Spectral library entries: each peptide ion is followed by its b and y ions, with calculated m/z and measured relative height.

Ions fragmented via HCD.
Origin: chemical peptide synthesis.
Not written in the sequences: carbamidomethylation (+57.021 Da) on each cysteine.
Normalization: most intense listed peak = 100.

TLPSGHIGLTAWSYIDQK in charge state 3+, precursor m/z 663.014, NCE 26
147.113	2	y1
215.139	29	b2
275.171	11	y2
382.208	2	b8^2
390.198	8	y3
470.232	7	y7^2
503.282	5	y4
556.275	5	y9^2
666.346	11	y5
753.378	20	y6
766.399	1	y13^2
794.910	4	y14^2
838.426	4	y15^2
886.952	100	y16^2
939.457	13	y7
1010.494	6	y8
1048.579	2	b11
1111.542	5	y9
1281.647	5	y11

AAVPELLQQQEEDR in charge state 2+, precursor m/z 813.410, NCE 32
143.081	21	b2
175.119	21	y1
242.150	14	b3
290.146	14	y2
339.203	2	b4
419.188	11	y3
466.707	3	y7^2
468.245	3	b5
523.249	2	y8^2
548.231	14	y4
579.791	3	y9^2
581.329	13	b6
644.312	1	y10^2
676.290	21	y5
692.839	100	y11^2
694.413	2	b7
742.373	6	y12^2
804.348	35	y6
822.472	1	b8
932.407	58	y7
950.531	1	b9
1045.491	48	y8
1158.575	35	y9
1287.618	14	y10
1384.670	75	y11
1483.739	1	y12

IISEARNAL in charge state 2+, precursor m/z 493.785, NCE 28
132.102	3	y1
203.139	1	y2
227.175	13	b2
314.207	2	b3
392.719	1	b7^2
437.243	1	y8^2
473.283	1	y4
544.320	9	y5
673.363	6	y6
760.395	100	y7
784.431	1	b7
855.468	3	b8
873.479	12	y8